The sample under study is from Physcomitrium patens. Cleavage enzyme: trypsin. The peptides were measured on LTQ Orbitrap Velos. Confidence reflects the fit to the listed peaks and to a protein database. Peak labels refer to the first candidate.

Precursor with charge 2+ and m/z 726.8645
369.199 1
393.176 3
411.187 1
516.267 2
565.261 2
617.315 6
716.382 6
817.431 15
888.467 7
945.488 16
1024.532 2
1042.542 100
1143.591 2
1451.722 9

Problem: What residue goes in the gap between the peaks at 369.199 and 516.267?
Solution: Observed 147.068, residue mass 147.068, matched to phenylalanine (F).

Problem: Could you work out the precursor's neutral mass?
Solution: 1451.714 Da, obtained as 2 × (m/z − 1.00728).

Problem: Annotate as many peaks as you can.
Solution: y3 369.199 | y4 516.267 | y5 617.315 | y6 716.382 | y7 817.431 | y8 888.467 | y9 945.488 | y10 1042.542 | y11 1143.591 | b4 411.187 | b6 565.261 | y10-H2O 1024.532 | b4-H2O 393.176

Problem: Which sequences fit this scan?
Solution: (-17.03)-QPTTPGATVTFHGR (confidence 0.99)

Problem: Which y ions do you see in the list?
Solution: y3, y4, y5, y6, y7, y8, y9, y10 and y11.

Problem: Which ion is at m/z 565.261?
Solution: m/z 565.261 corresponds to b6, i.e. the first 6 residues (QPTTPG), charge 1+.